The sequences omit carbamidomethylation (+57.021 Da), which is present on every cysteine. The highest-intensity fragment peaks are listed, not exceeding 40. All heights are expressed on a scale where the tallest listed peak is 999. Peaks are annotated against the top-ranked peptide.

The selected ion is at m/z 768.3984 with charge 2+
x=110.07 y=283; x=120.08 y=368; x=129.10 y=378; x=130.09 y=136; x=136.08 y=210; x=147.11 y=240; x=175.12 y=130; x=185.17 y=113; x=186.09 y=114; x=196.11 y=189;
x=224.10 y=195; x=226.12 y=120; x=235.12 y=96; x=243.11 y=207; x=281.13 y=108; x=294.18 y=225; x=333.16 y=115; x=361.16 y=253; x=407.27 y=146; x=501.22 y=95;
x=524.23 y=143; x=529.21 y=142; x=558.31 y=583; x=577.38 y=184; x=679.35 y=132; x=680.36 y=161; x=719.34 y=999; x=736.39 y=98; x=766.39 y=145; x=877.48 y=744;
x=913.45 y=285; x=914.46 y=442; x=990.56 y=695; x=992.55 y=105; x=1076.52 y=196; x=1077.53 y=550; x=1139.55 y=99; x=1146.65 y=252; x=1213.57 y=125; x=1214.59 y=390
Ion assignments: 877.48 (y8), 990.56 (y9), 129.10 (y1-H2O), 120.08 (immonium F), 1146.65 (y11), 147.11 (y1), 294.18 (y2), 243.11 (b3), 577.38 (y5), 407.27 (y3), 529.21 (b6-NH3), 130.09 (y1-NH3), 186.09 (b2), 736.39 (p-CH4SO(2+))
Likeliest peptide: ANGM[+15.9949]GVIGQDGLLFK
Probability correct: 99%
Other possibilities: none
PTMs: oxidation on M4
Calculated monoisotopic mass: 1534.7814 Da
Error: +0.6 ppm
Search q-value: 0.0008
Protein: Exosome complex component RRP40 (EXOSC3, Q9NQT5)
Position in protein: 187-201
Species: Homo sapiens
Precursor neutral mass: 1534.782 Da

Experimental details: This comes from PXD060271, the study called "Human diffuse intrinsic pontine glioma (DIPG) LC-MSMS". In terms of species, the sample is from Homo sapiens. Conditions of this sample: material: cells; extract: anti-Flag immunoprecipitation. Digestion protease: trypsin. These are HCD spectra acquired on Q Exactive HF.